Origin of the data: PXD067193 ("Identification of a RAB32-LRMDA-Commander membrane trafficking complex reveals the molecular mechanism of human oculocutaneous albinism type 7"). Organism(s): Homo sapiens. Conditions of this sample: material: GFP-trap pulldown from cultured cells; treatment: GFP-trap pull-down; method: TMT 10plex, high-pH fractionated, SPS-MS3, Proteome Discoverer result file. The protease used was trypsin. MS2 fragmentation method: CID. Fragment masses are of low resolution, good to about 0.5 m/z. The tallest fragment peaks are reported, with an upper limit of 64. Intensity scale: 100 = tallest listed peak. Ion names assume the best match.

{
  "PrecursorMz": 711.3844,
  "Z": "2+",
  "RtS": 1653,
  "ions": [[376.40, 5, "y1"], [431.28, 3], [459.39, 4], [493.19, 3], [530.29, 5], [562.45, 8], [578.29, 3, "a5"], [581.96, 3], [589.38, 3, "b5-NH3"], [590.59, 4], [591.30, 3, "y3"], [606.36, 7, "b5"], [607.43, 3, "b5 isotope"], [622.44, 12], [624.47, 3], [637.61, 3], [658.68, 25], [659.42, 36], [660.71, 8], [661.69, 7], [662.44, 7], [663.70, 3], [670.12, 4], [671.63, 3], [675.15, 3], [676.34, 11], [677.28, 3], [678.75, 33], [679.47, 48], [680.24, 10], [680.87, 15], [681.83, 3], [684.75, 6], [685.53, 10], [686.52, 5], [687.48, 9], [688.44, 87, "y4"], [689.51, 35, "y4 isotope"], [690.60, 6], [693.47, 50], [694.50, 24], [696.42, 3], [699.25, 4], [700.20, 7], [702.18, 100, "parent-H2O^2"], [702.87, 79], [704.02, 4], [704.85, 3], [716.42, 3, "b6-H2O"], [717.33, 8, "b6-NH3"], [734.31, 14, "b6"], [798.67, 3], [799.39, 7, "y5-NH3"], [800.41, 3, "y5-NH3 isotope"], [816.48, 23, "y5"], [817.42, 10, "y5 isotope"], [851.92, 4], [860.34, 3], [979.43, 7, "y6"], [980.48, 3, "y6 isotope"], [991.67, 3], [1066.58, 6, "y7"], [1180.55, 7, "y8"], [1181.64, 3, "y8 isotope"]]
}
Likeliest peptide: LQNSYQPTNK[TMT6plex] - 0.99
Elemental formula: C59[13C]4H101N16[15N]O20; Theoretical neutral mass: 1420.7513 Da; Precursor error: +2.0 ppm; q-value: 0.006; Protein: Probable ATP-dependent RNA helicase DDX46 (DDX46, Q7L014); Taxon: Homo sapiens; Precursor neutral mass: 1420.754 Da; Residues whose order the peaks leave open: L1-Q2, T8-N9